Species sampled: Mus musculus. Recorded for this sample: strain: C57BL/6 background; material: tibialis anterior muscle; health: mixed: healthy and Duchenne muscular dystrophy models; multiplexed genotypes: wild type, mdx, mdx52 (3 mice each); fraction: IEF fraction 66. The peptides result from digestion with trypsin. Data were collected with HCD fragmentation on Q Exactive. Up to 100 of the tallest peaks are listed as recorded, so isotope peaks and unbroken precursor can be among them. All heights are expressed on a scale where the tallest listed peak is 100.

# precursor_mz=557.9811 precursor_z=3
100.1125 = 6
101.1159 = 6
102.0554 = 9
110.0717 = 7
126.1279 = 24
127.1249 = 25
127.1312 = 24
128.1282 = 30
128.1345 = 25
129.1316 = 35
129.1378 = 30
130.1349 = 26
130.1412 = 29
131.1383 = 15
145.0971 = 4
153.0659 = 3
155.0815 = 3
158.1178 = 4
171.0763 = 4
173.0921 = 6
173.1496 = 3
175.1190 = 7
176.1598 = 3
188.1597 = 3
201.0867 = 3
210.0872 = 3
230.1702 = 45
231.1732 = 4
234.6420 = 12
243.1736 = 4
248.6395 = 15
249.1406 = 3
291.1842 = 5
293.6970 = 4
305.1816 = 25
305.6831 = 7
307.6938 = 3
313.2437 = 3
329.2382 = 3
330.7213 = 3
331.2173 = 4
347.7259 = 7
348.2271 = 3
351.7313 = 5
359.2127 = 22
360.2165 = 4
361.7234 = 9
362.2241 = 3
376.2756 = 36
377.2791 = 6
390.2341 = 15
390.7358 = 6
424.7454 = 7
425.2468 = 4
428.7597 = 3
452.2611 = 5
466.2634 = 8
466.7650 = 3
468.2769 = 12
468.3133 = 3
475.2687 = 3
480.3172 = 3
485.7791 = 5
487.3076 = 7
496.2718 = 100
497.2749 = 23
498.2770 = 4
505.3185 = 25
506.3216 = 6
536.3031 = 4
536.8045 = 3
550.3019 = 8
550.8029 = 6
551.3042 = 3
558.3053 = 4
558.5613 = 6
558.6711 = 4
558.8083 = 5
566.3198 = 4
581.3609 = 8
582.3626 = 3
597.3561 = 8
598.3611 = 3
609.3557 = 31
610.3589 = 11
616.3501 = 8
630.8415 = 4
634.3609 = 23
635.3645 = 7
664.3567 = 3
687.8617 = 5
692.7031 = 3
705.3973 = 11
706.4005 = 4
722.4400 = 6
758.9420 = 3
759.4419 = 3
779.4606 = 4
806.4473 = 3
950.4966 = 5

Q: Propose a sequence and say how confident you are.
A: [+229.1629]-EHLLGSTAEEK[+229.1629]
Probability correct: 99%
Could also be: none

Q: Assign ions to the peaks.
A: 376.2756 y1, 505.3185 y2, 634.3609 y3, 705.3973 y4, 806.4473 y5, 950.4966 y7, 359.2127 b1, 496.2718 b2, 248.6395 b2++, 609.3557 b3, 305.1816 b3++, 722.4400 b4, 361.7234 b4++, 779.4606 b5, 390.2341 b5++, 487.3076 y2-H2O, 616.3501 y3-H2O, 424.7454 b6-H2O++, 475.2687 b7-H2O++, 331.2173 a1, 468.2769 a2, 581.3609 a3, 145.0971 internal-TA-CO, 155.0815 internal-TA-H2O, 173.0921 internal-TA, 201.0867 internal-AE, 102.0554 immonium E, 110.0717 immonium H, 230.1702 tag ion, 126.1279 reporter, 127.1249 reporter, 127.1312 reporter, 128.1282 reporter, 128.1345 reporter, 129.1316 reporter, 129.1378 reporter, 130.1349 reporter, 130.1412 reporter, 131.1383 reporter, 231.1732 tag ion isotope, 249.1406 b2++ isotope, 305.6831 b3++ isotope, 360.2165 b1 isotope, 362.2241 b4++ isotope, 377.2791 y1 isotope, 390.7358 b5++ isotope, 425.2468 b6-H2O++ isotope, 497.2749 b2 isotope, 498.2770 b2 2nd isotope, 506.3216 y2 isotope, 582.3626 a3 isotope, 610.3589 b3 isotope, 635.3645 y3 isotope, 706.4005 y4 isotope